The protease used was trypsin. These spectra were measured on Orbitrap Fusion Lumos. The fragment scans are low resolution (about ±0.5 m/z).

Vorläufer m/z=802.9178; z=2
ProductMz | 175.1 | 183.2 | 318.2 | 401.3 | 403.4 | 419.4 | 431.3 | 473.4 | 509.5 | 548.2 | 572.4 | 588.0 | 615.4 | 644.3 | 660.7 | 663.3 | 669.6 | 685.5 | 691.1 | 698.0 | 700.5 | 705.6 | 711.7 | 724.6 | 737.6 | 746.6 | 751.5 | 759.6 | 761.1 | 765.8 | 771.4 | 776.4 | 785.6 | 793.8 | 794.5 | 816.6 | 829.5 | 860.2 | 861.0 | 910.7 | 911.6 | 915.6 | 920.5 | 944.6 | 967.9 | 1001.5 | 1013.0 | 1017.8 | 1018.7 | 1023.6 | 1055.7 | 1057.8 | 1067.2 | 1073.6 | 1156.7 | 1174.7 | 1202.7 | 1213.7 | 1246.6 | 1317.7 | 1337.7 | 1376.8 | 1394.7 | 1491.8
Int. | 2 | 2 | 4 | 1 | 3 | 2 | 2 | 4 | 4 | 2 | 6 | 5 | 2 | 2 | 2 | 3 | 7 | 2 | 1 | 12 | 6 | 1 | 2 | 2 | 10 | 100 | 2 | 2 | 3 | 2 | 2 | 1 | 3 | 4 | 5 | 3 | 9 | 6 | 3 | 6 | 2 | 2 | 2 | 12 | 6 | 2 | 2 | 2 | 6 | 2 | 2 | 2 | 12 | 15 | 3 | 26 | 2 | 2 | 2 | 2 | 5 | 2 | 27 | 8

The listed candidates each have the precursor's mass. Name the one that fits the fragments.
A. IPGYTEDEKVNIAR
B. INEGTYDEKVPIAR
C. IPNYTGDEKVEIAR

Option A, IPGYTEDEKVNIAR. Totals of matched b and y ions: 18 for A, 5 for B and 9 for C.

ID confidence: confident
Ions assigned: {"y1": 175.1, "a2": 183.2, "a4": 403.4, "b4": 431.3, "y4": 473.4, "y5": 572.4, "y10(2+)": 588.0, "y11(2+)": 669.6, "y12(2+)": 698.0, "y6": 700.5, "y13-H2O(2+)": 737.6, "y13(2+)": 746.6, "b7": 776.4, "y7": 829.5, "y8": 944.6, "y9-H2O": 1055.7, "y9": 1073.6, "y10-H2O": 1156.7, "y10": 1174.7, "b11": 1246.6, "y11": 1337.7, "y12-H2O": 1376.8, "y12": 1394.7, "y13": 1491.8}